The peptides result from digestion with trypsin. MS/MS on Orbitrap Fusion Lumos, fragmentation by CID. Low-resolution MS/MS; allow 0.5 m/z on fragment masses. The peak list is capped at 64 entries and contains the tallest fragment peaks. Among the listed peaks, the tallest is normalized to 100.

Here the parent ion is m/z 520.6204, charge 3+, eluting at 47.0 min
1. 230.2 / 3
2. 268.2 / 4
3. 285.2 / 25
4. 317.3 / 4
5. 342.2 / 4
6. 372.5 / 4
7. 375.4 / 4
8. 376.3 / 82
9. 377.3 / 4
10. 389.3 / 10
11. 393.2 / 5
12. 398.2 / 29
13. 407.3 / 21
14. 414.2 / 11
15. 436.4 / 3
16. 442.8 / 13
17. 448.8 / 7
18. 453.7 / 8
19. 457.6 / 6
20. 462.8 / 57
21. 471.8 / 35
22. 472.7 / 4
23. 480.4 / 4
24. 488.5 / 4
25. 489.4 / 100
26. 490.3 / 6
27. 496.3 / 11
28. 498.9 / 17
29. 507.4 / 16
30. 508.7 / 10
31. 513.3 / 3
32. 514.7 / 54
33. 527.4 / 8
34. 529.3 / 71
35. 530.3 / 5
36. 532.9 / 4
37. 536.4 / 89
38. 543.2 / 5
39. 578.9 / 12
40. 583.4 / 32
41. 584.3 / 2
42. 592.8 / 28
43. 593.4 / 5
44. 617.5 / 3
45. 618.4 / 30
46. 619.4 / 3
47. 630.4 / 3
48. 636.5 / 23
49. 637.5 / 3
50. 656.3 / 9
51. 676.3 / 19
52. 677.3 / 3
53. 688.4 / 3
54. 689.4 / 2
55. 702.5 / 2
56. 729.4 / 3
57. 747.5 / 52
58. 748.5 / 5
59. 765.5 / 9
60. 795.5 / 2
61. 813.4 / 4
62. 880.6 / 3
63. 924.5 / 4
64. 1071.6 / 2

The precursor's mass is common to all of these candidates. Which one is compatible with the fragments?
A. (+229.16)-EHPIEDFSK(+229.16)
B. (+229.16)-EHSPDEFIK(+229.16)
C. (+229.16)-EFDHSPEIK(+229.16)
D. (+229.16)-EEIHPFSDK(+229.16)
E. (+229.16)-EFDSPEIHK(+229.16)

Answer B: (+229.16)-EHSPDEFIK(+229.16).

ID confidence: secure
Annotation:
376.3 y(1)
377.3 y(1) isotope
389.3 b(5)-H2O++
398.2 b(5)++
462.8 b(6)++
489.4 y(2)
490.3 y(2) isotope
496.3 b(2)
514.7 precursor-H2O+++
527.4 b(7)-H2O++
532.9 y(7)++
536.4 b(7)++
583.4 b(3)
584.3 b(3) isotope
592.8 b(8)++
618.4 y(3)-H2O
636.5 y(3)
637.5 y(3) isotope
765.5 y(4)
795.5 b(5)
880.6 y(5)
924.5 b(6)
1071.6 b(7)